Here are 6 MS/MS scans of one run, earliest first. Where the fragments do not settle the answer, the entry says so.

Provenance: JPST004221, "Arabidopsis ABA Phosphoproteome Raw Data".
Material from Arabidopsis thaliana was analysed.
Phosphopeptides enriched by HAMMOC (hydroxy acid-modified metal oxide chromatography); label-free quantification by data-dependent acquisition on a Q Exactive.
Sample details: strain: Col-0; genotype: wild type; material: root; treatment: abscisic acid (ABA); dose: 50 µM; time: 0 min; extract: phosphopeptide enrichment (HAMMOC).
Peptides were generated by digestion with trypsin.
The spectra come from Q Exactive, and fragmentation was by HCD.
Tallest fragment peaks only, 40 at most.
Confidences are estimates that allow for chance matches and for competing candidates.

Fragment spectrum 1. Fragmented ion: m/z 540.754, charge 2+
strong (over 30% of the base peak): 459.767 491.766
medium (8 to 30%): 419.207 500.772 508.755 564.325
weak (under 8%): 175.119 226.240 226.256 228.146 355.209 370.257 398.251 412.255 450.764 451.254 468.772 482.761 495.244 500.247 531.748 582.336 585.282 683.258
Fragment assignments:
491.766 precursor-H3PO4++
508.755 precursor-CH4SO++
564.325 b6-H3PO4
419.207 y3
355.209 y3-CH4SO
398.251 b4
531.748 precursor-H2O++
175.119 y1
585.282 y5-H3PO4
683.258 y5
370.257 a4
228.146 b2
Peptide: RAGLPS[Phospho]PM[Oxidation]R (confidence 99%)

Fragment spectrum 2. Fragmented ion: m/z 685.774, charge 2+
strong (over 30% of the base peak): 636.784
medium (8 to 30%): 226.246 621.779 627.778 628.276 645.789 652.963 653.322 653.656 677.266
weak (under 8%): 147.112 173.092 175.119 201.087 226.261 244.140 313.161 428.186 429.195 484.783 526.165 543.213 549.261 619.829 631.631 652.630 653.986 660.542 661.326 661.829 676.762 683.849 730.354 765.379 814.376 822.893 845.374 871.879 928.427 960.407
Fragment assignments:
636.784 precursor-H3PO4++
677.266 precursor-NH3++
730.354 y6
845.374 y7
175.119 y1
676.762 precursor-H2O++
960.407 y8
313.161 b3-H3PO4
244.140 b2
543.213 b5-H3PO4
526.165 b4
428.186 b4-H3PO4
Peptide: RSS[Phospho]DDTGFSYR (confidence 90%) / RS[Phospho]SDDTGFSYR (confidence 5%)
Too few site-determining ions to place the modification firmly.

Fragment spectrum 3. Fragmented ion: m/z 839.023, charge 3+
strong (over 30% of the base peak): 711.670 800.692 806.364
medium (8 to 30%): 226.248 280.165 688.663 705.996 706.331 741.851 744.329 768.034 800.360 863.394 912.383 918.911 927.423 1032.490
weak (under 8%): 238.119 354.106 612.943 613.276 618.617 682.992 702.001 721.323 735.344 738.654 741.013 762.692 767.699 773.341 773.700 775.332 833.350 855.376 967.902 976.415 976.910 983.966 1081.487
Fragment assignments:
806.364 precursor-H3PO4+++
927.423 y17-H3PO4++
863.394 y16-H3PO4++
741.851 y14-H3PO4++
1032.490 y19-H3PO4++
912.383 y16++
721.323 y19+++
1081.487 y19++
967.902 y17-NH3++
833.350 precursor-NH3+++
976.910 y17++ M+1
354.106 b3
855.376 y15++
735.344 y6-H2O
983.966 y18-H3PO4++
976.415 y17++
Peptide: VSS[Phospho]PLQNEGANHNNYGARPSS[Phospho]R (confidence 35%) / VSS[Phospho]PLQNEGANHNNYGARPS[Phospho]SR (confidence 35%) / VS[Phospho]SPLQNEGANHNNYGARPSS[Phospho]R (confidence 10%) / VS[Phospho]SPLQNEGANHNNYGARPS[Phospho]SR (confidence 10%)
Too few site-determining ions to place the modification firmly.

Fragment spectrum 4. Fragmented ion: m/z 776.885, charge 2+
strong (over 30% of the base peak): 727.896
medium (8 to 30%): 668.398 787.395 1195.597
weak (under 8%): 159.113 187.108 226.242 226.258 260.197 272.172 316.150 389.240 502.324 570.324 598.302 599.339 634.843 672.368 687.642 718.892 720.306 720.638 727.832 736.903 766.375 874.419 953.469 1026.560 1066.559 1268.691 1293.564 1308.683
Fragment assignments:
727.896 precursor-H3PO4++
787.395 b7
668.398 y6-H3PO4
1195.597 b11-H3PO4
260.197 y2
1308.683 b12-H3PO4
766.375 y6
159.113 a2
187.108 b2
316.150 b3
598.302 b11-H3PO4++
1066.559 b10-H3PO4
953.469 b9-H3PO4
1293.564 b11
634.843 y11-H3PO4++
1268.691 y11-H3PO4
502.324 y4
672.368 b6
570.324 y10-H3PO4++
389.240 y3
1026.560 y9-H3PO4
Peptide: SVELSRDPS[Phospho]LEIK (confidence 99%)

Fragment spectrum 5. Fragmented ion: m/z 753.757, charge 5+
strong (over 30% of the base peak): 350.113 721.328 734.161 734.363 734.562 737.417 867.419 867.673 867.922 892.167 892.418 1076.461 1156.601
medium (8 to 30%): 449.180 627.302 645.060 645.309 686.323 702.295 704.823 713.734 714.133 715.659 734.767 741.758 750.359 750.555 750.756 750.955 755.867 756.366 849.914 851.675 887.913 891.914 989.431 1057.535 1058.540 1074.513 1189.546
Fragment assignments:
734.562 precursor-H3PO4^5 M+2
1076.461 y10
734.161 precursor-H3PO4^5
734.363 precursor-H3PO4^5 M+1
750.359 precursor-NH3^5
734.767 precursor-H3PO4^5 M+3
756.366 y14++ M+1
686.323 y6
750.555 precursor-NH3^5 M+1
750.955 precursor-NH3^5 M+3
755.867 y14++
750.756 precursor-NH3^5 M+2
989.431 y9
1189.546 y11
Peptide: S[Phospho]IADM[Oxidation]IQRPHSAGNRPIAQDIHAISSDTSSEHAR (confidence 50%) / SIADM[Oxidation]IQRPHS[Phospho]AGNRPIAQDIHAISSDTSSEHAR (confidence 10%) / other (confidence 40%)
Too few site-determining ions to place the modification firmly.

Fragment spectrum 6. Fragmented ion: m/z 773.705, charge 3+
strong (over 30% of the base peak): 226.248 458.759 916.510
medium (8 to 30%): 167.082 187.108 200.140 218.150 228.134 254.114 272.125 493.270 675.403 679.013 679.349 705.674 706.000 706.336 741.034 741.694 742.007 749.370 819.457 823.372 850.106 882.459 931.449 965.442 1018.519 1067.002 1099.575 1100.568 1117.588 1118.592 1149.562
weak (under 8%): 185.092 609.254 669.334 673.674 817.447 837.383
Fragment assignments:
916.510 y10
458.759 y10++
931.449 y18++
200.140 y2-H2O
254.114 int(PSS-H2O)
882.459 y18-H3PO4++
493.270 y11-H3PO4++
187.108 b2
272.125 int(PSS)
218.150 y2
675.403 y7
819.457 y9
1099.575 y12-H3PO4
1067.002 y21++
Peptide: SVPSSPGPNWLNS[Phospho]PGSSSGLIAK (confidence 85%) / SVPSS[Phospho]PGPNWLNSPGSSSGLIAK (confidence 5%)
Too few site-determining ions to place the modification firmly.